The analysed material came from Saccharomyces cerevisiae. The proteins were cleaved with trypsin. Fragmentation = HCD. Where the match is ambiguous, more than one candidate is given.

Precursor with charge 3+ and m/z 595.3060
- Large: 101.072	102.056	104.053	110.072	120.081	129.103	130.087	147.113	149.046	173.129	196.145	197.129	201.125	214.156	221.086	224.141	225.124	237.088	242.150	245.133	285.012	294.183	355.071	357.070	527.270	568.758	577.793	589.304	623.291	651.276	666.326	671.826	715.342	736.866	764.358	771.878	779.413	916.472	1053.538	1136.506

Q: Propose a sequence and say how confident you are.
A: QLISGMTHHLGWEFK
ID confidence: 0.99

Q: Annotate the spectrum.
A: 101.072 = a1 | 102.056 = immonium E | 104.053 = immonium M | 110.072 = immonium H | 120.081 = immonium F | 129.103 = y1-18 | 130.087 = y1-17 | 147.113 = y1 | 173.129 = internal-IS-28 | 201.125 = internal-IS | 214.156 = a2 | 224.141 = b2-18 | 225.124 = b2-17 | 242.150 = b2 | 294.183 = y2 | 527.270 = y8^2 | 577.793 = y9^2 | 589.304 = precursor-18^3 | 666.326 = y5 | 671.826 = y11^2 | 715.342 = y12^2 | 736.866 = b13-18^2 | 771.878 = y13^2 | 779.413 = y6 | 916.472 = y7 | 1053.538 = y8